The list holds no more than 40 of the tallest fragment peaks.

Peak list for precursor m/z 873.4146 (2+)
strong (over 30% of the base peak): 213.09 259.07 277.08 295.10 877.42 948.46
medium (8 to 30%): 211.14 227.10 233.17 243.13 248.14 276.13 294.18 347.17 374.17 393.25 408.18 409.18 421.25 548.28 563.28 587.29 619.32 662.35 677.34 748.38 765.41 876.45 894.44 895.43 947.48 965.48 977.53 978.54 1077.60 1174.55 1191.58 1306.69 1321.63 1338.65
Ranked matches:
#1 QFAPIHAEAPEFIEM[Oxidation] (very strong)
PTMs: oxidation on M15
Elemental formula: C80H116N18O24S
Monoisotopic mass: 1744.8131 Da
Error: +0.9 ppm
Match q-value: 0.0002
Observed mass: 1744.815 Da
Cleavage: one end was not made by the enzyme
Annotation: 295.10 (y2) | 408.18 (y3) | 276.13 (b2) | 347.17 (b3) | 765.41 (b7) | 894.44 (b8) | 965.48 (b9) | 1191.58 (b11) | 1338.65 (b12) | 277.08 (y2-H2O) | 677.34 (b6-NH3) | 748.38 (b7-NH3) | 876.45 (b8-H2O) | 877.42 (b8-NH3) | 947.48 (b9-H2O) | 948.46 (b9-NH3) | 1174.55 (b11-NH3) | 587.29 (b11-H2O++) | 1321.63 (b12-NH3) | 248.14 (a2) | 374.17 (int(PEF)) | 409.18 (int(HAEA)) | 548.28 (int(PIHAE)) | 619.32 (int(PIHAEA))

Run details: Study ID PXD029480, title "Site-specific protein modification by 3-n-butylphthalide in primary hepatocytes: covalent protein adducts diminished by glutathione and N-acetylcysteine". The sample originates from Rattus norvegicus. Digestion protease: trypsin. Spectra were acquired on Q Exactive HF-X.